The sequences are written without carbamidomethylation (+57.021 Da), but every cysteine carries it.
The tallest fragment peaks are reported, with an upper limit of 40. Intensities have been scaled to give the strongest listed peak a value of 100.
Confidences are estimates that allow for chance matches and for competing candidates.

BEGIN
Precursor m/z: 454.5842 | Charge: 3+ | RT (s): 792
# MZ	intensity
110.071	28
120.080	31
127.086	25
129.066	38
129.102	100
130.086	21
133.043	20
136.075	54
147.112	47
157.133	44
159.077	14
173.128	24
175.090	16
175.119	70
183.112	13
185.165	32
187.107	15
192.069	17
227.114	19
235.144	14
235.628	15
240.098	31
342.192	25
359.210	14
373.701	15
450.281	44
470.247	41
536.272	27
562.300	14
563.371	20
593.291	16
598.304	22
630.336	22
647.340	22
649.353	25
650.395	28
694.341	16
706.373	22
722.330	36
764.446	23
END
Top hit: RANQQNSLFKR (prob. 99%)
Modifications: none
Precursor error: -1.2 ppm
Explained intensity: 32%
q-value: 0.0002
Order not shown by the fragments: R1-N3, F9-K10
Assignments: y1 = 175.119, y3 = 450.281, b4 = 470.247, immonium F = 120.080, y5 = 650.395, b3 = 342.192, y6 = 764.446, b5 = 598.304, y4 = 563.371, b4-NH3^2 = 227.114, b6-H2O = 694.341, b4^2 = 235.628

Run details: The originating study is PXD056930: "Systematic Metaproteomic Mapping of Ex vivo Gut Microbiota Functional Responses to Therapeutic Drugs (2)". Sample details: organism: human gut metagenome; material: feces (ex vivo cultured gut microbiota). Protease used: trypsin. Peptides were fragmented with HCD and the spectra were recorded on Orbitrap Exploris 480.